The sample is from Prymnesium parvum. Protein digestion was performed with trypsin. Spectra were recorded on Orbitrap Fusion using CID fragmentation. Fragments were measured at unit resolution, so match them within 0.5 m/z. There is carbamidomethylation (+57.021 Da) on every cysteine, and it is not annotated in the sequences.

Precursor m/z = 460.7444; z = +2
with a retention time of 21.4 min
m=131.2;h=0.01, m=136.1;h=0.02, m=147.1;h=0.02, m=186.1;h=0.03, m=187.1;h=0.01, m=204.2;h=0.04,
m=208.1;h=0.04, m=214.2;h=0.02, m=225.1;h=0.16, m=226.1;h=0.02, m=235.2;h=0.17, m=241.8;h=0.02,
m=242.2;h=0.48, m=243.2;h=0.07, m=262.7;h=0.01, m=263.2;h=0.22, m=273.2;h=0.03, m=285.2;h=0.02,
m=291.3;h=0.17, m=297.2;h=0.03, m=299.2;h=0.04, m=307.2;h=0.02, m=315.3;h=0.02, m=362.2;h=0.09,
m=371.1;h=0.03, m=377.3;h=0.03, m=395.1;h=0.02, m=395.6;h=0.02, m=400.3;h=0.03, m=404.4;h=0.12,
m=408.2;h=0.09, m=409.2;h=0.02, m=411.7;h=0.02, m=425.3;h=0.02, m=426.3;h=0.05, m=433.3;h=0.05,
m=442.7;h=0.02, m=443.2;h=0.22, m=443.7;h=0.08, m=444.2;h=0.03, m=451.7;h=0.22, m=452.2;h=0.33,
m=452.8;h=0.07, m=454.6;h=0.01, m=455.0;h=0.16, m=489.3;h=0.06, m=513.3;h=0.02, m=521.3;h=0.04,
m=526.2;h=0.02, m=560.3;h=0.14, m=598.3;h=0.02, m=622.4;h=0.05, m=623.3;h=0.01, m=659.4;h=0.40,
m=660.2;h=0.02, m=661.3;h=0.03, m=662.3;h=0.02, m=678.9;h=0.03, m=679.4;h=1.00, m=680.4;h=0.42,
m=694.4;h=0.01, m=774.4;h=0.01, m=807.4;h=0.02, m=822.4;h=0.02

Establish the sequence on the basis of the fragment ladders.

A neutral mass of 919.474 Da follows from the precursor at m/z 460.7444 with charge 2+.

From a start of water plus a proton (19.018), the y ions read from the C-terminal end:
y2 307.2: +288.2 = maybe C(+57.02) + K/Q; order not shown
y3 408.2: +101.0 = T
y4 521.3: +113.1 = L/I
y5 622.4: +101.1 = T
y6 679.4: +57.0 = G
y7 807.4: +128.0 = K/Q
Step from the last y ion to MH+: 113.1 = L/I

Take a proton (1.007) as the start and read the b series from the N-terminus:
b2 242.2: +241.2 = maybe K/Q + L/I; order not shown
b3 299.2: +57.0 = G
b4 400.3: +101.1 = T

Sequence with mass gaps: L(K/Q)GTLT(288.2 Da). Mass does not tell L from I, so L stands for either.

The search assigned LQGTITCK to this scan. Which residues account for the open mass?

288.2 = C(+57.02)K (calculated 288.126)
The peptide's calculated mass is 919.480 Da.

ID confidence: 99%
Assigned peaks: 307.2 -> y2; 408.2 -> y3; 521.3 -> y4; 622.4 -> y5; 679.4 -> y6; 807.4 -> y7; 404.4 -> y7 2+; 242.2 -> b2; 299.2 -> b3; 400.3 -> b4; 661.3 -> y6-H2O; 225.1 -> b2-NH3; 451.7 -> precursor-H2O 2+; 409.2 -> y3 13C; 623.3 -> y5 13C; 680.4 -> y6 13C